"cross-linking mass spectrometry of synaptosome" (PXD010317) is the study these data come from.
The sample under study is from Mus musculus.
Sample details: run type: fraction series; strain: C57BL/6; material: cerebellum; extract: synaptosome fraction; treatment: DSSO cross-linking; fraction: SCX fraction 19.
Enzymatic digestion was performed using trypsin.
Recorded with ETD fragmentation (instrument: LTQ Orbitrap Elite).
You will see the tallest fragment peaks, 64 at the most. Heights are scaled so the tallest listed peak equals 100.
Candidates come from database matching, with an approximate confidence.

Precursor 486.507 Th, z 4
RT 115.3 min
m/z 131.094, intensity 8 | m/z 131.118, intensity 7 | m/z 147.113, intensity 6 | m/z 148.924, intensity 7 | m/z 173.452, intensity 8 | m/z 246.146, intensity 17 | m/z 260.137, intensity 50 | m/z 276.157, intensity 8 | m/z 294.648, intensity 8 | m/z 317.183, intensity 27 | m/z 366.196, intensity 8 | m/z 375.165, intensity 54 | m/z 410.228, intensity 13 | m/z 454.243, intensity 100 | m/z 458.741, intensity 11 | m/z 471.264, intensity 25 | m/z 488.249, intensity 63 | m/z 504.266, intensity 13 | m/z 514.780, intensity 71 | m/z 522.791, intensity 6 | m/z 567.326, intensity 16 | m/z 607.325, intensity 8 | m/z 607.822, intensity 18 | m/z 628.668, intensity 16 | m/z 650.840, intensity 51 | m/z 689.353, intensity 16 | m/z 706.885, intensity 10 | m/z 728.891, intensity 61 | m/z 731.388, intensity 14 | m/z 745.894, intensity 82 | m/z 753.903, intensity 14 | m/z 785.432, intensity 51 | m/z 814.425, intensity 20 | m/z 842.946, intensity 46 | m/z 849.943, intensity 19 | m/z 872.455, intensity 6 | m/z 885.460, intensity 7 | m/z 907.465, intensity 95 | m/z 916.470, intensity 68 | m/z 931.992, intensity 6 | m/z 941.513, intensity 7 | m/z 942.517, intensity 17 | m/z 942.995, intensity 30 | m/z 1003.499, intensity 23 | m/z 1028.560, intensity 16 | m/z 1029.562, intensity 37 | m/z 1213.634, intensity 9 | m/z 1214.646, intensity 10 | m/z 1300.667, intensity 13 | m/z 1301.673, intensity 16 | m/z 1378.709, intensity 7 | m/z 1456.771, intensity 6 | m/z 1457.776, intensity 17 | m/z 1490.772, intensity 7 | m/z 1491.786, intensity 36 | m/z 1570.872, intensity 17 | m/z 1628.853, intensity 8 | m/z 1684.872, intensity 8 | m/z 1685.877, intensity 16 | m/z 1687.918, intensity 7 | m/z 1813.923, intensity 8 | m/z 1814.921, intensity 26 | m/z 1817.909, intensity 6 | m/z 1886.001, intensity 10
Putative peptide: LDAHLYWSIPSRLDEK
Confidence: 0.99
Modifications: none; Chemical formula: C89H135N23O26; Theoretical neutral mass: 1941.9949 Da; Explained intensity: 85%; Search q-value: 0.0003; Species: Mus musculus; Measured neutral mass: 1941.999 Da; Residues whose order the peaks leave open: I9-P10
Fragment annotation: z1 = 131.094 | c1 = 131.118 | y1 = 147.113 | c2 = 246.146 | z2 = 260.137 | y2 = 276.157 | c3 = 317.183 | z6^2 = 366.196 | z3 = 375.165 | c4 = 454.243 | c7^2 = 458.741 | z8^2 = 471.264 | z4 = 488.249 | y4 = 504.266 | z9^2 = 514.780 | c5 = 567.326 | c10^2 = 607.325 | z10^2 = 607.822 | c11^2 = 650.840 | z11^2 = 689.353 | c12^2 = 728.891 | z6 = 731.388 | z12^2 = 745.894 | c13^2 = 785.432 | z13^2 = 814.425 | c14^2 = 842.946 | z14^2 = 849.943 | c15^2 = 907.465 | c7 = 916.470 | z8 = 941.513 | c8 = 1003.499 | z9 = 1028.560 | z9+H = 1029.562 | c10 = 1213.634 | c10+i = 1214.646 | c11 = 1300.667 | c11+i = 1301.673 | z11+H = 1378.709 | c12 = 1456.771 | z12 = 1490.772 | z12+H = 1491.786 | z13+H = 1628.853 | c14 = 1684.872 | c15 = 1813.923 | z15+H = 1814.921